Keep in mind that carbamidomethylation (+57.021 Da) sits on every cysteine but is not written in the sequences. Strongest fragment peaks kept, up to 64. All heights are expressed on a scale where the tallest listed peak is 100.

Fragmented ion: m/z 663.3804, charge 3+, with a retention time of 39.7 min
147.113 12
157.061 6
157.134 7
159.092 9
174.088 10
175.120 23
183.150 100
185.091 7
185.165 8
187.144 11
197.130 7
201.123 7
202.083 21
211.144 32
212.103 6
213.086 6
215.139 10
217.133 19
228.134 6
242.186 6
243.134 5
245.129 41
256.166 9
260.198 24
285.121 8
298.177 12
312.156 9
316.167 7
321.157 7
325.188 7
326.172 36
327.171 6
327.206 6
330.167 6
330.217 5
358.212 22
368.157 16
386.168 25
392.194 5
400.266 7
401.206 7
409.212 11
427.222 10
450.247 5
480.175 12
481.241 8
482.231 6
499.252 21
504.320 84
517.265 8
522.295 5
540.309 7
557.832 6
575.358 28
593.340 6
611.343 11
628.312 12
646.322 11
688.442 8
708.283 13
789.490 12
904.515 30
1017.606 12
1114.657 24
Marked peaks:
y4	504.320
PID internal	326.172
y8	904.515
y5	575.358
b4-H2O	386.168
y10	1114.657
y2	260.198
IFP internal	358.212
b5-H2O	499.252
b2	202.083
y1	147.113
y9	1017.606
y7	789.490
b6-H2O	646.322
PIDTLA internal	611.343
PIDT internal	427.222
a2	174.088
IDT-H2O internal	312.156
b5	517.265
y6	688.442
b3-H2O	285.121
APF internal	316.167
PIDTL internal	540.309
DTLA internal	401.206
y10^2+	557.832
y2-H2O	242.186
IDT internal	330.167
Possible peptides:
* NSTTIFPIPIDTLAPFIK (firm, 99%)
Precursor mass error: +8.2 ppm
Share of listed intensity explained: 50%
Cleavages seen: 11 of 17
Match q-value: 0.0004
Precursor neutral mass: 1987.119 Da
Order not fixed by the main ion series: N1-S2, T3-I5, F6-I8, P15-F16

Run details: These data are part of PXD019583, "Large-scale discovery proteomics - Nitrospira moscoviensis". Organism: Nitrospira moscoviensis. Sample details: strain: M-1; genome: NZ_CP011801.1; material: cells; medium: NOB mineral salts medium with nitrite; setting: membrane bioreactor, steady state; extract: membrane protein fraction (DDM solubilised). Digestion protease: trypsin. Measurements were performed with Q Exactive as the instrument.